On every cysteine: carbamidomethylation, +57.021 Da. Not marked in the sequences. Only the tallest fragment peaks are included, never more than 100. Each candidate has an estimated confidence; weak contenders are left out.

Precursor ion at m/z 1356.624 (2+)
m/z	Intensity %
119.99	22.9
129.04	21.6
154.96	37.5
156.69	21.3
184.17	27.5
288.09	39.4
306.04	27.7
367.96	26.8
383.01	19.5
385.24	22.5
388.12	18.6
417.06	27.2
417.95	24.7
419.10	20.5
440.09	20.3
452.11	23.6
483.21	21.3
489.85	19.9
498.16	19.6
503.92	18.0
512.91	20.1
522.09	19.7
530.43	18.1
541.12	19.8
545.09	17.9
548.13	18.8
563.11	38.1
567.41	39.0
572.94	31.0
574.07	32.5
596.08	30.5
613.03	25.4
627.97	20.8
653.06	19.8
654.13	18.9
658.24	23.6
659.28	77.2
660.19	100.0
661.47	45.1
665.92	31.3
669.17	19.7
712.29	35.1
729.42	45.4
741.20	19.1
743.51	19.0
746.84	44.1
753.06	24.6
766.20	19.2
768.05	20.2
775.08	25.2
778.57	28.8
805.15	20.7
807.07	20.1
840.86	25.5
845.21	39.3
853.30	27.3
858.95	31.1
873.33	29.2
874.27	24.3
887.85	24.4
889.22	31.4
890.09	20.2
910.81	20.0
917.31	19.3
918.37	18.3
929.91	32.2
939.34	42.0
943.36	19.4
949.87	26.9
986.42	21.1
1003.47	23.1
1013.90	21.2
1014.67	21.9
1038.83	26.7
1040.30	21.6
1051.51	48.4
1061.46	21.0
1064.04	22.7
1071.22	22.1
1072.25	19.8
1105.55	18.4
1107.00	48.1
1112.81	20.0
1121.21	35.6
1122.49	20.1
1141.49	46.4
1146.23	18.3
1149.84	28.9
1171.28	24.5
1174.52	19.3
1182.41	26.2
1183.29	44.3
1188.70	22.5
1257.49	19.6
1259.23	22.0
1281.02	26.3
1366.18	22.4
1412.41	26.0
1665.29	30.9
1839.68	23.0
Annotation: 119.99 = a(1); 288.09 = y(2); 417.06 = y(3); 545.09 = a(4); 572.94 = b(4); 659.28 = y(5); 660.19 = b(5); 873.33 = y(7); 943.36 = b(8); 1071.22 = b(9); 1174.52 = a(10); 1182.41 = y(10); 1412.41 = b(12)-NH3; 1839.68 = b(16)
Rank 1: M(ox)CQHSPSVQMVQTPPDVDLEELR, fairly high
Matched intensity: 18% | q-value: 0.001 | From protein: Histone deacetylase (HDAC3, Q9VNC2) | Residues: 373-395 | Order not shown by the fragments: M1-H4, P6-V8, M10-T13, P14-D16, V17-D18, L19-E20, L22-R23

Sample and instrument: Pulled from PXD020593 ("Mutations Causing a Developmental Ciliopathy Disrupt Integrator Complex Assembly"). Species in the dataset: Drosophila melanogaster and Homo sapiens. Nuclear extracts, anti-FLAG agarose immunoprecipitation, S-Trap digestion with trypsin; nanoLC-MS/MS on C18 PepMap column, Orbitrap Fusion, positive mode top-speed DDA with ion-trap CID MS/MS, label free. Sample details: strain: S2. The peptides result from digestion with trypsin. Instrument | Orbitrap Fusion. Low-resolution MS/MS; allow 0.5 m/z on fragment masses.